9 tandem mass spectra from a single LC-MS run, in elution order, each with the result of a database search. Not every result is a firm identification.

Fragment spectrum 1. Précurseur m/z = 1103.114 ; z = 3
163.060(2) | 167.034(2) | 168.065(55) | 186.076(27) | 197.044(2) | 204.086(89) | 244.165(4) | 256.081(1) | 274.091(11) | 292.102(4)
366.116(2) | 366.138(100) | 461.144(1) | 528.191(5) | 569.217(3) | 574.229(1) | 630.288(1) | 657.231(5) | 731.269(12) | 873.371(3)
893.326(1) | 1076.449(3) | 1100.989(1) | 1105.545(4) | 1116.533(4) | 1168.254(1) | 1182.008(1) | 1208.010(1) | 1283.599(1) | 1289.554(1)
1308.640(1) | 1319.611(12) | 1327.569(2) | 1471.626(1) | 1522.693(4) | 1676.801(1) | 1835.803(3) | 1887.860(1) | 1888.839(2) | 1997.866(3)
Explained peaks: {"244.165": "y2 +PK", "461.144": "b4", "574.229": "b5 +I", "873.371": "b8 +LAD", "168.065": "oxonium HexNAc-2H2O", "186.076": "oxonium HexNAc-H2O", "204.086": "oxonium HexNAc", "366.138": "oxonium HexHexNAc", "528.191": "oxonium Hex2HexNAc", "1116.533": "Y0", "1319.611": "Y1", "1522.693": "Y2"}
Ranking:
1. NEC[+57.0215]GILADPK carrying about 2191 Da of N-glycan of unsettled composition - 90%

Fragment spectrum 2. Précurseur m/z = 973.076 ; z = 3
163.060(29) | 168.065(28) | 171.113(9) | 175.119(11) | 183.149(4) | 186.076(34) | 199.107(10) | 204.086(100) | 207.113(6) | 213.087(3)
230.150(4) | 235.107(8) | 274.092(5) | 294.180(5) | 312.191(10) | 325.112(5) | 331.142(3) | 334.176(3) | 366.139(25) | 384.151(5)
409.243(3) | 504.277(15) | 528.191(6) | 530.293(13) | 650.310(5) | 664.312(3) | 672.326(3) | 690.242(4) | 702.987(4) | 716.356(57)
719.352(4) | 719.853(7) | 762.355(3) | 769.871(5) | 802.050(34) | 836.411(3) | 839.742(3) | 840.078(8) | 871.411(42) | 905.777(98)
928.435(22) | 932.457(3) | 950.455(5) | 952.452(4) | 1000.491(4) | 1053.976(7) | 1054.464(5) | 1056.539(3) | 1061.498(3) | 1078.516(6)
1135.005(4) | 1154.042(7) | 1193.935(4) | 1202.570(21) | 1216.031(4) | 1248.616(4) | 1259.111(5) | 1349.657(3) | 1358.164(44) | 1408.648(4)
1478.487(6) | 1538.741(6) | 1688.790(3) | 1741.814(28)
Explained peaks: {"175.119": "y1 +R", "235.107": "b2 +AY", "334.176": "b3 +V", "664.312": "b6 +C[+57.0215]GI", "207.113": "a2", "168.065": "oxonium HexNAc-2H2O", "186.076": "oxonium HexNAc-H2O", "204.086": "oxonium HexNAc", "366.139": "oxonium HexHexNAc", "528.191": "oxonium Hex2HexNAc", "702.987": "Y3^3", "769.871": "Y0^2", "871.411": "Y1^2", "1053.976": "Y3^2", "1135.005": "Y4^2", "1216.031": "Y5^2", "1538.741": "Y0", "1741.814": "Y1", "331.142": "int C[+57.0215]GI"}
Ranking:
1. AYVC[+57.0215]GIQNSVSAN[+1378.4757]R - 90%
PTMs: carbamidomethylation on C4 and an N-glycan of composition HexNAc2Hex6 on N13; Calculated monoisotopic mass: 2916.2064 Da; Cleavages seen: 4 of 13

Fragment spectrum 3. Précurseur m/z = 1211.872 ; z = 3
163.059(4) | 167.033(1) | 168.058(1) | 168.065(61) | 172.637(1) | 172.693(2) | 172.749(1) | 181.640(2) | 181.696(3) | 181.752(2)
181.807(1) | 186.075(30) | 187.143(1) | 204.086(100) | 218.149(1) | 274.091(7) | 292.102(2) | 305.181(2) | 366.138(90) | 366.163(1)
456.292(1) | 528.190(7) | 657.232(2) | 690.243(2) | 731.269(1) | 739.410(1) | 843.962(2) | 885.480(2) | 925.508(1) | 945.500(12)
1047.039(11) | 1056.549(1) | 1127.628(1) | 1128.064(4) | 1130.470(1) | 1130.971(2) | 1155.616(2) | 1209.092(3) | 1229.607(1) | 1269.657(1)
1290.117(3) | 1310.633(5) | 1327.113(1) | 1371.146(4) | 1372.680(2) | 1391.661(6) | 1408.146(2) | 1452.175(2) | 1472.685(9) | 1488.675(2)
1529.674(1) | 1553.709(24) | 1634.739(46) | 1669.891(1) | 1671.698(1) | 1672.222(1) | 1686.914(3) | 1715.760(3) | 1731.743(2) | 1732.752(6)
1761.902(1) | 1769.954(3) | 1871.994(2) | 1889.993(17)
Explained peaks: {"218.149": "y2 +AK", "305.181": "y3 +S", "456.292": "b4", "739.410": "b7 +PGE", "925.508": "b9 +SV", "1056.549": "b10 +M", "1155.616": "b11 +V", "1269.657": "b12 +N", "1127.628": "a11", "168.065": "oxonium HexNAc-2H2O", "186.075": "oxonium HexNAc-H2O", "204.086": "oxonium HexNAc", "366.138": "oxonium HexHexNAc", "528.190": "oxonium Hex2HexNAc", "843.962": "Y0^2", "945.500": "Y1^2", "1047.039": "Y2^2", "1128.064": "Y3^2", "1209.092": "Y4^2", "1290.117": "Y5^2", "1686.914": "Y0", "1889.993": "Y1"}
Ranking:
1. VTVRPGESVMVNISAK, glycosylated (about 1947 Da of glycan, composition uncertain) - 90%

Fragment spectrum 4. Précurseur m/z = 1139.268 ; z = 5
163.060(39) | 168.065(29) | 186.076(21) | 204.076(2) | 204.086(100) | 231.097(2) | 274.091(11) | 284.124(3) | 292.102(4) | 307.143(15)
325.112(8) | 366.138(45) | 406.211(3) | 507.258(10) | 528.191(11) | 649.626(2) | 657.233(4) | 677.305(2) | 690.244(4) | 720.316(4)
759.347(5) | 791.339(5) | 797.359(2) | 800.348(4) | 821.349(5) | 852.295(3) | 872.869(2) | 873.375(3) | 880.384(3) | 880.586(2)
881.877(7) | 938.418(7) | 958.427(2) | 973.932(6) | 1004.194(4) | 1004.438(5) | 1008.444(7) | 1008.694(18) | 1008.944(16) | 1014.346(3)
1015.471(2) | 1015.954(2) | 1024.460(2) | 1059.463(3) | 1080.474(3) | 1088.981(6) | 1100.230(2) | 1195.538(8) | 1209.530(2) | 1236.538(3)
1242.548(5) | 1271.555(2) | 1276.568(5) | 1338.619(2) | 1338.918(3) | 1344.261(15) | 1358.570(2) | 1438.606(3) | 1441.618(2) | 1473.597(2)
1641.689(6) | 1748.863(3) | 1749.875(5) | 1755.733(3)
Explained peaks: {"307.143": "y2 +C[+57.0215]K", "406.211": "y3 +V", "507.258": "y4 +T", "1438.606": "y12", "1441.618": "b12", "800.348": "b14^2 +GT", "881.877": "b15^2 +Y", "938.418": "b16^2 +L", "973.932": "b17^2 +A", "649.626": "b17^3", "1024.460": "b18^2 +T", "1088.981": "b19^2 +E", "759.347": "b20^3 +V", "1195.538": "b21^2 +N", "797.359": "b21^3", "1242.548": "y22-18^2", "1080.474": "b9-18", "791.339": "b14-18^2", "872.869": "b15-18^2", "1015.954": "b18-17^2", "168.065": "oxonium HexNAc-2H2O", "186.076": "oxonium HexNAc-H2O", "204.086": "oxonium HexNAc", "366.138": "oxonium HexHexNAc", "528.191": "oxonium Hex2HexNAc", "1008.444": "Y1^4", "1276.568": "Y0^3", "1344.261": "Y1^3", "231.097": "int TE", "284.124": "int PAD", "873.375": "b15-18^2 iso1", "1008.694": "Y1^4 iso1", "1008.944": "Y1^4 iso2"}
Ranking:
1. C[+57.0215]SQKPVTHC[+57.0215]VEDGTYLATEVNPADTC[+57.0215]C[+57.0215]NITVC[+57.0215]K, glycosylated (about 1865 Da of glycan, composition uncertain) - 90%

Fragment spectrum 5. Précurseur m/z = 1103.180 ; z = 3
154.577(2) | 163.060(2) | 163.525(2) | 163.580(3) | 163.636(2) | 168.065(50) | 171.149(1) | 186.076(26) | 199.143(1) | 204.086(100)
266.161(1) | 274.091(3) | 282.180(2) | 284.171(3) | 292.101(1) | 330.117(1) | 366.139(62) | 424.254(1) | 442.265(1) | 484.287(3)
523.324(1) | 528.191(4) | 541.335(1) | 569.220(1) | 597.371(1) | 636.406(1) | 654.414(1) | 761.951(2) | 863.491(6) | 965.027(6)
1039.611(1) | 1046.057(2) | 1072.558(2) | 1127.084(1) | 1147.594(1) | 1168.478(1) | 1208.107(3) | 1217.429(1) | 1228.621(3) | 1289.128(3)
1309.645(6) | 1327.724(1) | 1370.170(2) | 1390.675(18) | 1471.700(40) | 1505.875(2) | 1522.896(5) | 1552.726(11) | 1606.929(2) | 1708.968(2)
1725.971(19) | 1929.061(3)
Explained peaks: {"284.171": "y2 +HK", "484.287": "y4 +SI", "597.371": "y5 +I", "199.143": "b2 +VV", "541.335": "b6", "654.414": "b7 +L", "1039.611": "b11", "266.161": "y2-18", "282.180": "b3-18", "523.324": "b6-18", "636.406": "b7-18", "171.149": "a2", "168.065": "oxonium HexNAc-2H2O", "186.076": "oxonium HexNAc-H2O", "204.086": "oxonium HexNAc", "366.139": "oxonium HexHexNAc", "528.191": "oxonium Hex2HexNAc", "761.951": "Y0^2", "863.491": "Y1^2", "965.027": "Y2^2", "1046.057": "Y3^2", "1127.084": "Y4^2", "1208.107": "Y5^2", "1522.896": "Y0", "1725.971": "Y1", "1929.061": "Y2"}
Ranking:
1. VVTVAALGTNISIHK, glycosylated (about 1785 Da of glycan, composition uncertain) - 90%

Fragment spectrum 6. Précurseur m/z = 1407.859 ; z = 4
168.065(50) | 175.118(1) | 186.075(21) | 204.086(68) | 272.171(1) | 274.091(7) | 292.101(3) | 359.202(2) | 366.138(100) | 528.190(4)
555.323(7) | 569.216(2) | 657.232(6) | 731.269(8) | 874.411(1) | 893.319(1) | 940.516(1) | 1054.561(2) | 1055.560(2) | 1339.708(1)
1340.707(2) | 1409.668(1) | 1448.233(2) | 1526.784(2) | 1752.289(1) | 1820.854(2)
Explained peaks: no ion series assigned
Ranking: no peptide assigned

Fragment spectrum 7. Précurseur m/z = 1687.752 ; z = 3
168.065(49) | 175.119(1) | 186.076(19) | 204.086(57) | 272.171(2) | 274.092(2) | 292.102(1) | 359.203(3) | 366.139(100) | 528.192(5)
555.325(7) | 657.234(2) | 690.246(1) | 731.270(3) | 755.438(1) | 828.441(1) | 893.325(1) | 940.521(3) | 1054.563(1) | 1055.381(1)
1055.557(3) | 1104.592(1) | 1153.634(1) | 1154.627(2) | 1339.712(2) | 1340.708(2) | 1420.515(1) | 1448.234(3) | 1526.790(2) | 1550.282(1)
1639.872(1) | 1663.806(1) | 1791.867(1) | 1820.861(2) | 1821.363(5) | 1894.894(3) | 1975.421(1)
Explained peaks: no ion series assigned
Ranking: no reliable match

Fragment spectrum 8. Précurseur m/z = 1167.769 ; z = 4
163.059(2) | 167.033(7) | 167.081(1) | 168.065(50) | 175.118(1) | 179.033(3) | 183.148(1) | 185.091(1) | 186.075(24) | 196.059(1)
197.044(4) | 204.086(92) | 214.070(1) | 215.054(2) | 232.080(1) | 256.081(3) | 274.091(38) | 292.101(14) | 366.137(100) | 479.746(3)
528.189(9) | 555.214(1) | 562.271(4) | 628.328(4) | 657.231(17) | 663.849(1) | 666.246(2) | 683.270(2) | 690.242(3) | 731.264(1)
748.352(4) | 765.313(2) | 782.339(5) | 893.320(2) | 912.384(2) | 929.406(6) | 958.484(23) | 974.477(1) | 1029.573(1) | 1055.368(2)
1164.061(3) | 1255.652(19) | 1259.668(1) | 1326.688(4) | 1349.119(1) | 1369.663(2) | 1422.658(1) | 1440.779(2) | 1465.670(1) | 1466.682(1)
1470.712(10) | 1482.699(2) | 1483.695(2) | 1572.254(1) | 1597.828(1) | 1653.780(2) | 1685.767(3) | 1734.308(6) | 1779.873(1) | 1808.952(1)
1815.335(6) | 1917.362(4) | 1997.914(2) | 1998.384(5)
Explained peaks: {"175.118": "y1 +R", "562.271": "y5", "748.352": "y6 +W", "958.484": "y8 +PI", "479.746": "y8^2", "1255.652": "y11 +PSI", "628.328": "y11^2", "1326.688": "y12 +A", "663.849": "y12^2", "1597.828": "y15 +GTL", "555.214": "b5", "683.270": "b6 +Q", "782.339": "b7 +V", "929.406": "b8 +F", "1482.699": "b14", "1779.873": "b17 +PSI", "666.246": "b6-17", "765.313": "b7-17", "912.384": "b8-17", "1465.670": "b14-17", "168.065": "oxonium HexNAc-2H2O", "186.075": "oxonium HexNAc-H2O", "204.086": "oxonium HexNAc", "366.137": "oxonium HexHexNAc", "528.189": "oxonium Hex2HexNAc", "1470.712": "Y1^2", "1572.254": "Y2^2", "1734.308": "Y4^2", "1815.335": "Y5^2", "167.081": "int PS-18", "185.091": "int PS", "1466.682": "b14-17 iso1", "1483.695": "b14 iso1"}
Ranking:
1. NPNNDQVFPNGTLAPSIPIWGGSWR with an N-glycan of about 1931 Da, composition not settled - 90%

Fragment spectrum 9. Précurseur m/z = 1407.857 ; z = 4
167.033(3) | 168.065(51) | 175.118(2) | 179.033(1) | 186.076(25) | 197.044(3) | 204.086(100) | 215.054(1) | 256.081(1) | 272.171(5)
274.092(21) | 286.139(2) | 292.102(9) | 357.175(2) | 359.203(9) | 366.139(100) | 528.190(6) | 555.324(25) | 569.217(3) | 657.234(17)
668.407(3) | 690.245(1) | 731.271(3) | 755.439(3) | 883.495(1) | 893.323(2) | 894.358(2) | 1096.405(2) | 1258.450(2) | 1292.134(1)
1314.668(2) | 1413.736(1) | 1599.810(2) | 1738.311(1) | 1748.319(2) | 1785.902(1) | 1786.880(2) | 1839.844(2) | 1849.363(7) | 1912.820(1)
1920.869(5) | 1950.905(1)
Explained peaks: {"175.118": "y1 +R", "272.171": "y2 +P", "359.203": "y3 +S", "555.324": "y5 +PV", "668.407": "y6 +L", "755.439": "y7 +S", "883.495": "y8 +Q", "286.139": "b3 +DAV", "357.175": "b4 +A", "894.358": "b8", "1912.820": "b17", "1292.134": "y22-18^2", "168.065": "oxonium HexNAc-2H2O", "186.076": "oxonium HexNAc-H2O", "204.086": "oxonium HexNAc", "366.139": "oxonium HexHexNAc", "528.190": "oxonium Hex2HexNAc", "1849.363": "Y1^2", "1950.905": "Y2^2"}
Ranking:
1. DAVAFTC[+57.0215]EPETQDATYLWWVNNQSLPVSPR with an N-glycan of about 2134 Da, composition not settled - 90%

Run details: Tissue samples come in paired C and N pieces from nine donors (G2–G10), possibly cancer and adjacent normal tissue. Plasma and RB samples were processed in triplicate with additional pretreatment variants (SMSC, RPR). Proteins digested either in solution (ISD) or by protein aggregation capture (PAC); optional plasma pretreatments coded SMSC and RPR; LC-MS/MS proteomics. Peptides were generated by digestion with trypsin. Fragmentation was done with HCD.